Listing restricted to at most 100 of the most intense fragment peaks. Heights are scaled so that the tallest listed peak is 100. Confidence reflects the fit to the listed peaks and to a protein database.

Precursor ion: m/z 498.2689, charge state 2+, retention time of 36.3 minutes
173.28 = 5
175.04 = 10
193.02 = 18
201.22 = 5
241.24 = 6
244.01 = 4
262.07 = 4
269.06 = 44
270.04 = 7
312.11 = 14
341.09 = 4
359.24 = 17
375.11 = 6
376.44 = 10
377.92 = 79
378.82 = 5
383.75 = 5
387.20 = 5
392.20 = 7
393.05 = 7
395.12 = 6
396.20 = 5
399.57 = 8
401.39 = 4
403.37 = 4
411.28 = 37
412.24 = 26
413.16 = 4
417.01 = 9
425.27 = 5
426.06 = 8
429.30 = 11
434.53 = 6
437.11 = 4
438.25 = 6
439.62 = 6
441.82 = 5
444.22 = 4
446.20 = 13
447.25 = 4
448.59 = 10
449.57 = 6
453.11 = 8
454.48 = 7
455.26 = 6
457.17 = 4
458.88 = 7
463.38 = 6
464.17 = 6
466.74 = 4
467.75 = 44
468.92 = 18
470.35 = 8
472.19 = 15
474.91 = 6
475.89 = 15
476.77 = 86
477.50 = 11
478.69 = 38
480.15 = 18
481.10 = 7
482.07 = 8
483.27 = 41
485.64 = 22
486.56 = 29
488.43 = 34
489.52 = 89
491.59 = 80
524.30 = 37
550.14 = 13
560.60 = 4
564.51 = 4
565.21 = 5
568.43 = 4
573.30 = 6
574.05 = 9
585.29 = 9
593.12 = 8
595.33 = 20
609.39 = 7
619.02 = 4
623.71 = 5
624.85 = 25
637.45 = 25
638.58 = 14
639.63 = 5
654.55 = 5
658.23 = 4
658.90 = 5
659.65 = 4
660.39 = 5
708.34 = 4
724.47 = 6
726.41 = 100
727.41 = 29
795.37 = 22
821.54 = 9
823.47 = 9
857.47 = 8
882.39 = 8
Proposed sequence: [+43.0058]-EGEIIVHR
Assignment confidence: 75%
Fragment matches: y1 +R at 175.04, y2 +H at 312.11, y3 +V at 411.28, y4 +I at 524.30, y5 +I at 637.45, y7 +GE at 823.47, b3 +[+43.0058]-EGE at 359.24, b4 +I at 472.19, b5 +I at 585.29, b7 +VH at 821.54, b3-H2O at 341.09, p-H2O^2+ at 489.52, y5 iso1 at 638.58

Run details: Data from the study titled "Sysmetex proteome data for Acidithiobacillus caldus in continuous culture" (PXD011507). Organism(s): Acidithiobacillus caldus. The protease here was trypsin. Mass spectrometer LTQ Orbitrap Elite, fragmentation CID. Expect fragment mass errors of up to 0.5 m/z.